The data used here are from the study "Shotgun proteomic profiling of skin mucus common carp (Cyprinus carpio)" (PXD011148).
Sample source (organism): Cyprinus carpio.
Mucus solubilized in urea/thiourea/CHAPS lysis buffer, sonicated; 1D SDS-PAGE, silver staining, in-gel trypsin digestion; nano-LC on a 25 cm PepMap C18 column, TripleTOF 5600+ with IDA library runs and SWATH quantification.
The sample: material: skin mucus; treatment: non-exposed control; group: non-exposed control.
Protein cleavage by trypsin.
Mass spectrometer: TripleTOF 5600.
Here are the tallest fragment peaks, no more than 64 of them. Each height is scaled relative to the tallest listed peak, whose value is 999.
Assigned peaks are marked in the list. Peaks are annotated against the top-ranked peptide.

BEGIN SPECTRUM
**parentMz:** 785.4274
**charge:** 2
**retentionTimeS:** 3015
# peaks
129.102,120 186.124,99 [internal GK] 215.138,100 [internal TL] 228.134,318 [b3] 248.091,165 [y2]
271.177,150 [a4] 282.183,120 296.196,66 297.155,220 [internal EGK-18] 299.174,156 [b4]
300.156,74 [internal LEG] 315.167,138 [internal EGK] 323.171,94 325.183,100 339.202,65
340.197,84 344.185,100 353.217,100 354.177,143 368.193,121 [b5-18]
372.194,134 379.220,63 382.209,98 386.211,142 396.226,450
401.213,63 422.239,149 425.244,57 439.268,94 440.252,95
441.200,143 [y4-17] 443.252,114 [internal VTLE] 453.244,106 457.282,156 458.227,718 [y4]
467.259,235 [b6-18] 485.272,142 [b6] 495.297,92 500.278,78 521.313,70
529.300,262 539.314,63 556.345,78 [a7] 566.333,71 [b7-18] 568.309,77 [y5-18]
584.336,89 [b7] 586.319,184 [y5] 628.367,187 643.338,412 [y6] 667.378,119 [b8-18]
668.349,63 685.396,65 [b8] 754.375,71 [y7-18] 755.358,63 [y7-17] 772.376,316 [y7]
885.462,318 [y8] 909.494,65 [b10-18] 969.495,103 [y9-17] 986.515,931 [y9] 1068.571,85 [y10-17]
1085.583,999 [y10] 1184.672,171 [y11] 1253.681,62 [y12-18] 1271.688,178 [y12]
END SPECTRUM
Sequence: LGGASVVTLEGKPLND (secure)
Elemental formula: C68H116N18O24; Calculated mass: 1568.8410 Da; Error: -0.5 ppm; Cleavages seen: 11 of 15; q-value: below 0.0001; Order not shown by the fragments: L1-G3, P13-L14, N15-D16